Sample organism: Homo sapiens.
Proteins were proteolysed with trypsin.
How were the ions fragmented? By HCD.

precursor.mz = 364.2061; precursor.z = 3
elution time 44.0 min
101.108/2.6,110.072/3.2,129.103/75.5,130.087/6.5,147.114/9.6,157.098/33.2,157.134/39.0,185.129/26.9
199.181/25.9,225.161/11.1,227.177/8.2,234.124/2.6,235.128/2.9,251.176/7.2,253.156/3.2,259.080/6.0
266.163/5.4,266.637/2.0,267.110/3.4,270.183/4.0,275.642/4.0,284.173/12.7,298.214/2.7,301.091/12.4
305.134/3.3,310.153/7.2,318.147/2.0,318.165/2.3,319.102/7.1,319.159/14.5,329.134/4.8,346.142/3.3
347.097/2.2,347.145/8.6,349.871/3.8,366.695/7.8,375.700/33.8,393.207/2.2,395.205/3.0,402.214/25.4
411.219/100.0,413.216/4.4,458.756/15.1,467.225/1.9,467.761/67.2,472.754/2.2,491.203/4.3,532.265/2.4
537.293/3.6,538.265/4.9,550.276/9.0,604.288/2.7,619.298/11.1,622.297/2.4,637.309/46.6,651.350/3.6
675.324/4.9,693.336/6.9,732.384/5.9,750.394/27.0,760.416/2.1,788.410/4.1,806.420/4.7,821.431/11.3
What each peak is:
| m/z | ion |
|---|---|
| 411.219 | y7²⁺ |
| 129.103 | a1 |
| 467.761 | y8²⁺ |
| 637.309 | y5 |
| 157.134 | LA-CO internal |
| 375.700 | y6²⁺ |
| 157.098 | b1 |
| 750.394 | y6 |
| 185.129 | LA internal |
| 402.214 | y7-H2O²⁺ |
| 458.756 | y8-H2O²⁺ |
| 319.159 | y5²⁺ |
| 284.173 | y2 |
| 821.431 | y7 |
| 619.298 | y5-H2O |
| 147.114 | y1 |
| 550.276 | y4 |
| 366.695 | y6-H2O²⁺ |
| 310.153 | y5-H2O²⁺ |
| 130.087 | y1-NH3 |
| 732.384 | y6-H2O |
| 266.163 | y2-H2O |
| 413.216 | y3 |
| 491.203 | SHEH internal |
| 270.183 | b2 |
| 275.642 | y4²⁺ |
| 267.110 | HE internal |
| 110.072 | immonium H |
| 395.205 | y3-H2O |
| 298.214 | LAL internal |
| 101.108 | immonium K |
| 532.265 | y4-H2O |
| 472.754 | b8²⁺ |
| 266.637 | y4-H2O²⁺ |
| 467.225 | LSHE internal |
Peptide candidates:
1. (carb)-LLALSHEHK - 0.99
Modifications: carbamylation on the N-terminus
Chemical formula: C48H79N15O14
Theoretical neutral mass: 1089.5931 Da
Source protein: Myomesin-1 (MYOM1, P52179)
Residues: 1232-1240
Species: Homo sapiens
Precursor neutral mass: 1089.596 Da
Stretches of unproven order: none